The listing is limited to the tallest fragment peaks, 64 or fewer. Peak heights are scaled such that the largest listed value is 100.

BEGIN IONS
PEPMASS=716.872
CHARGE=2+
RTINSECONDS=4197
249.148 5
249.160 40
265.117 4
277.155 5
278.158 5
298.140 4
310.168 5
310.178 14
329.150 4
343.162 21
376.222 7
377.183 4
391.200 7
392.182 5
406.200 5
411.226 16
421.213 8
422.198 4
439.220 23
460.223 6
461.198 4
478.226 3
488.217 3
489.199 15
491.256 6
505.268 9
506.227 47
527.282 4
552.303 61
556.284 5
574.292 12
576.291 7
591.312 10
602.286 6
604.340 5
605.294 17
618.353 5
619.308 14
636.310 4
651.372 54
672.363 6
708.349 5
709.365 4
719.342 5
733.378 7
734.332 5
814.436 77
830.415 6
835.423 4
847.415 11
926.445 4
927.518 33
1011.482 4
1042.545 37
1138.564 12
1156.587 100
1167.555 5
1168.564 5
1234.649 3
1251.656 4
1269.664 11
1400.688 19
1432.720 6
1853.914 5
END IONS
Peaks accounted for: 310.178 (y2); 439.220 (y3); 552.303 (y4); 651.372 (y5); 814.436 (y6); 927.518 (y7); 1042.545 (y8); 1156.587 (y9); 1269.664 (y10); 277.155 (b2); 391.200 (b3); 506.227 (b4); 619.308 (b5); 421.213 (y3-H2O); 422.198 (y3-NH3); 1138.564 (y9-H2O); 1251.656 (y10-H2O); 488.217 (b4-H2O); 489.199 (b4-NH3); 602.286 (b5-NH3); 249.160 (a2); 591.312 (a5); 708.349 (p-NH3^2); 343.162 (int(LND)); 376.222 (int(LYV)); 392.182 (int(DLY)); 406.200 (int(LEY)); 505.268 (int(YVLE))
Assignment: YLNDLYVLEYK
Estimated confidence: secure
Intensity explained: 74%; Bond coverage: 9 of 10; Measured neutral mass: 1431.729 Da; Order not fixed by the main ion series: Y10-K11

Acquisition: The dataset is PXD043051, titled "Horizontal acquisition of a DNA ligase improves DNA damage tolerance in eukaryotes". The sample was prepared from Adineta vaga. Digestion enzyme: trypsin. Spectra from timsTOF Pro.